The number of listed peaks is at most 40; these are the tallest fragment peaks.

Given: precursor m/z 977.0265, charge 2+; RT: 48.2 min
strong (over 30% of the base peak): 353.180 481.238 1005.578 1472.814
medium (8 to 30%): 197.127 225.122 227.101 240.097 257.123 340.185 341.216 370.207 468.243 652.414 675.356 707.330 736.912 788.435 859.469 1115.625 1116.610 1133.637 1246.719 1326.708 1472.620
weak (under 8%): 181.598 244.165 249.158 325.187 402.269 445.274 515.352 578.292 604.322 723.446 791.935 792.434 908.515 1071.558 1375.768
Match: [Gln->pyro-Glu]-QLQQPEIQPNAAHLALAK
P(correct): 99%
Modifications: cyclisation to pyroglutamate on the N-terminus | Chemical formula: C87H141N25O26 | Monoisotopic mass: 1952.0480 Da | Share of listed intensity explained: 80% | Precursor neutral mass: 1952.038 Da | Residues the ladder does not order: Q1-L2, P9-A11, A15-K18
Marked peaks: y10 1005.578 | y14 1472.814 | b3 353.180 | b4 481.238 | y11-NH3 1116.610 | int QPEI 468.243 | y14²⁺ 736.912 | int LQQ 370.207 | y11 1133.637 | int PE 227.101 | int PEI 340.185 | y12 1246.719 | int QQ 257.123 | a2 197.127 | b6 707.330 | b2 225.122 | y6 652.414 | y4 402.269 | y15-NH3²⁺ 792.434 | y13 1375.768 | y5 515.352 | b5 578.292 | a3 325.187 | y7 723.446 | y15-H2O²⁺ 791.935

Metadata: Protease: trypsin. Fragment spectra were generated by HCD and measured on Orbitrap Fusion Lumos.